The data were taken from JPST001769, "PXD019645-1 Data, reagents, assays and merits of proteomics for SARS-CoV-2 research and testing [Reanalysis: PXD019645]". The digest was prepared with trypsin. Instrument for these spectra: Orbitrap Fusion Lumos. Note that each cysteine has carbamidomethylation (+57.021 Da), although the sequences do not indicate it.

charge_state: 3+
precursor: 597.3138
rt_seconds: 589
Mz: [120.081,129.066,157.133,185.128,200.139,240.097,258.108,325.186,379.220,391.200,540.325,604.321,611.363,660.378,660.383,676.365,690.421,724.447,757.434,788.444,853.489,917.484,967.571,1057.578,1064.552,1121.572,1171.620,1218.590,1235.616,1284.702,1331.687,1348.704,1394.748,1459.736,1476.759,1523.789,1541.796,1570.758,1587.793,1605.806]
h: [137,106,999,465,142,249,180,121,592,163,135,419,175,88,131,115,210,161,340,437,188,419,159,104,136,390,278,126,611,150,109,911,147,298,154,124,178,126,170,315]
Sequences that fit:
#1 ALEQLNGFELAGRPM(+15.99)K: 0.99
Monoisotopic mass: 1788.9193 Da
Matched intensity: 77%
Neutral mass: 1788.920 Da
Order not fixed by the main ion series: A1-L2, L10-A11, G12-R13, P14-K16
Fragment assignments:
* 157.133 = a2
* 1348.704 = y12
* 1235.616 = y11
* 185.128 = b2
* 788.444 = y7
* 917.484 = y8
* 604.321 = y5
* 1121.572 = y10
* 1605.806 = y14
* 1459.736 = y13-NH3
* 1171.620 = y11-CH4SO
* 240.097 = internal EQ-H2O
* 853.489 = y8-CH4SO
* 258.108 = internal EQ
* 1541.796 = y14-CH4SO
* 611.363 = y6-CH4SO
* 1587.793 = y14-H2O
* 391.200 = y3
* 724.447 = y7-CH4SO
* 1476.759 = y13
* 1284.702 = y12-CH4SO
* 120.081 = imm F
* 1064.552 = y9
* 540.325 = y5-CH4SO
* 1218.590 = y11-NH3
* 129.066 = internal AG
* 1057.578 = y10-CH4SO